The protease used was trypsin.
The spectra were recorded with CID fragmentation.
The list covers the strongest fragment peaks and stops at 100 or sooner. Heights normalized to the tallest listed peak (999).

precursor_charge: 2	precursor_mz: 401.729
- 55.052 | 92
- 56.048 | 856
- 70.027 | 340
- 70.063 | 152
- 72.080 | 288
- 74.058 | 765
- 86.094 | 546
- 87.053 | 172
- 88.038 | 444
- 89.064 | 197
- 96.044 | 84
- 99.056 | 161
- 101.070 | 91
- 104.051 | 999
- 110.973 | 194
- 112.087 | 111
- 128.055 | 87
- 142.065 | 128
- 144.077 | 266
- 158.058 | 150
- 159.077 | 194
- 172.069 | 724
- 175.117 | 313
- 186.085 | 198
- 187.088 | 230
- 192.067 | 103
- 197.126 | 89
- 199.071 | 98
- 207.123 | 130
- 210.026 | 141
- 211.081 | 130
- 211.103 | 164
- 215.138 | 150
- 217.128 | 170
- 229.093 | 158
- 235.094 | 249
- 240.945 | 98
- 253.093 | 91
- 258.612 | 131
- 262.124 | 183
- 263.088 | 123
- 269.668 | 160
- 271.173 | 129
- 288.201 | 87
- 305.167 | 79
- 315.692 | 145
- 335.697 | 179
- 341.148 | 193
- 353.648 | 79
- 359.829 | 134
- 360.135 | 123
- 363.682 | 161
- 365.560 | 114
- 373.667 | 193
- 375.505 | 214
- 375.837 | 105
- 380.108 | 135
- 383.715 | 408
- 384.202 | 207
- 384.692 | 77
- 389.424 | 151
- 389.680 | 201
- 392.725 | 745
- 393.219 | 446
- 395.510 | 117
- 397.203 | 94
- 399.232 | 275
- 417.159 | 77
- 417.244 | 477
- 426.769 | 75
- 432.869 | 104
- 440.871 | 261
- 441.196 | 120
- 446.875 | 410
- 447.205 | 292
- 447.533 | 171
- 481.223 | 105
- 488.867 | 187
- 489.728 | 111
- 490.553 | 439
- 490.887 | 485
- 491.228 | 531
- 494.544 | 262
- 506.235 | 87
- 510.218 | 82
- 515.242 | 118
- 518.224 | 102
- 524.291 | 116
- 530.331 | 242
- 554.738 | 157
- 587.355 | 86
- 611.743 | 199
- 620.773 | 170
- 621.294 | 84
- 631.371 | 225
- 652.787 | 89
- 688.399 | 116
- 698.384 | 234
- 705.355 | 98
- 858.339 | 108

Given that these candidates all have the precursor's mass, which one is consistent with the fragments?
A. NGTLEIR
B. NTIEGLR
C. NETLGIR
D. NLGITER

NGTLEIR, labeled A. Matches among the b and y ions: 8 for A, 5 for B, 4 for C and 2 for D.

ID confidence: 99%
Fragment ions: 74.058 imm. T; 392.725 precursor-H2O++; 172.069 b2; 86.094 imm. L/I; 417.244 y3; 175.117 y1; 399.232 y3-H2O; 144.077 a2; 530.331 y4; 631.371 y5; 335.697 y6-H2O++; 87.053 a1; 271.173 y2-NH3; 515.242 b5; 688.399 y6; 112.087 imm. R-NH3; 288.201 y2